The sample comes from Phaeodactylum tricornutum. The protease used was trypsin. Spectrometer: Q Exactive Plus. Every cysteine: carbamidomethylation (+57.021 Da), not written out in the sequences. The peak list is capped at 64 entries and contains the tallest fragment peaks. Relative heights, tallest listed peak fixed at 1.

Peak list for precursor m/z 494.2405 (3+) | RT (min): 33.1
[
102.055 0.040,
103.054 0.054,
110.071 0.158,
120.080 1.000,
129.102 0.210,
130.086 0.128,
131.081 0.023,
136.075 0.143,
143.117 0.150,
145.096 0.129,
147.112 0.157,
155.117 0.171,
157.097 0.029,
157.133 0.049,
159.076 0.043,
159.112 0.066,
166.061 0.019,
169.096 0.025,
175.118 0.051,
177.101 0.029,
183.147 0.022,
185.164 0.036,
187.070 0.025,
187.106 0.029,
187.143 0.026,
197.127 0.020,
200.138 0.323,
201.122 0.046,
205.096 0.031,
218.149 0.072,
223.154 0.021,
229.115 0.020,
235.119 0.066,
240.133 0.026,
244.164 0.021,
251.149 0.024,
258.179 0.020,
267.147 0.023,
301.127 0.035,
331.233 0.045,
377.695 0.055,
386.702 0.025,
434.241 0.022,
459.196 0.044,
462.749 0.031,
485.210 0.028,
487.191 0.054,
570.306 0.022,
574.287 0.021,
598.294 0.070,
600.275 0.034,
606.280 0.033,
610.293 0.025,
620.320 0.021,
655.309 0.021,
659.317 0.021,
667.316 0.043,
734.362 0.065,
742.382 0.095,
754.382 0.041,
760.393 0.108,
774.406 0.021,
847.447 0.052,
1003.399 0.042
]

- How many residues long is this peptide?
  13 residues.

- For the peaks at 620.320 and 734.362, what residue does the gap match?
  The gap comes to 114.042. The residue that fits is asparagine (N), residue mass 114.043.

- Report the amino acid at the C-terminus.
  Lysine, written K.

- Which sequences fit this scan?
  {"FGEYHINSSDLAK": "secure"}

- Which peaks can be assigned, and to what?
  m/z 147.112: y1
m/z 218.149: y2
m/z 331.233: y3
m/z 267.147: y5 2+
m/z 620.320: y6
m/z 734.362: y7
m/z 847.447: y8
m/z 574.287: y10 2+
m/z 667.316: y12 2+
m/z 205.096: b2
m/z 129.102: y1-H2O
m/z 130.086: y1-NH3
m/z 200.138: y2-H2O
m/z 201.122: y2-NH3
m/z 177.101: a2
m/z 159.076: int. GE-CO
m/z 187.070: int. GE
m/z 223.154: int. HI-CO
m/z 229.115: int. DL
m/z 251.149: int. HI
m/z 301.127: int. YH
m/z 487.191: int. GEYH
m/z 102.055: Imm-E
m/z 110.071: Imm-H
m/z 120.080: Imm-F
m/z 136.075: Imm-Y

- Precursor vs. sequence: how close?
  By calculation the m/z is 494.2404, which means an error of +0.2 ppm.

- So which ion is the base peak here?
  m/z: 120.080 | Ion: Imm-F | Description: the immonium ion of phenylalanine